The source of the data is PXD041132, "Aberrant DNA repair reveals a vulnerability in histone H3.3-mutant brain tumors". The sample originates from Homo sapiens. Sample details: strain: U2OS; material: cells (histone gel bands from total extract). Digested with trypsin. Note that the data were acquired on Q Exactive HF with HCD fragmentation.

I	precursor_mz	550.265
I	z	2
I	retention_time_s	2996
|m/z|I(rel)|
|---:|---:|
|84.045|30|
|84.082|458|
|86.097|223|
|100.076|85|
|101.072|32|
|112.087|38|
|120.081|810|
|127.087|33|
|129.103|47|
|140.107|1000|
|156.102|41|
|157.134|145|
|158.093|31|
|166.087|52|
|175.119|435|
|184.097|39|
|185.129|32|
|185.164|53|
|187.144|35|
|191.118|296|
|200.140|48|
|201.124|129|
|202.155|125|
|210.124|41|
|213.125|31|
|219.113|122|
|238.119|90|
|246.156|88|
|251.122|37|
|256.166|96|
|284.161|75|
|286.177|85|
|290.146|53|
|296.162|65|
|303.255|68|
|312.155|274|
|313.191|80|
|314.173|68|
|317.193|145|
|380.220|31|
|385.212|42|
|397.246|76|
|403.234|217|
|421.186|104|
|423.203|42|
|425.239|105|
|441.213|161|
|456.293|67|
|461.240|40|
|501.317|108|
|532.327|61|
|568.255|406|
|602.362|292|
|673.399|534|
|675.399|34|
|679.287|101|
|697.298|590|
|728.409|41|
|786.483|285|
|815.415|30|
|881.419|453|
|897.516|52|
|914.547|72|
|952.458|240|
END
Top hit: FAK(+56.03)EFMDR
How sure: good
Alternatives: nothing close
Theoretical neutral mass: 1098.5168 Da | Intensity explained: 46% | Bonds covered: 7 of 7 | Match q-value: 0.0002 | Protein match: Trifunctional purine biosynthetic protein adenosine-3 (GART, P22102) | Location: 109-116 | Organism: Homo sapiens | Measured neutral mass: 1098.515 Da | Residues the ladder does not order: none
Peak annotations:
imm E-H2O 84.045
imm R-NH3 112.087
imm F 120.081
y1-NH3 158.093
y1 175.119
a2 191.118
b2 219.113
int(AK(+56.03)) 256.166
int(K(+56.03)E-CO) 286.177
y2 290.146
int(K(+56.03)E-H2O) 296.162
int(K(+56.03)E) 314.173
int(AK(+56.03)E) 385.212
b3 403.234
y3 421.186
y6^2 441.213
int(K(+56.03)EF) 461.240
y4 568.255
y5-H2O 679.287
y5 697.298
y6 881.419
y7 952.458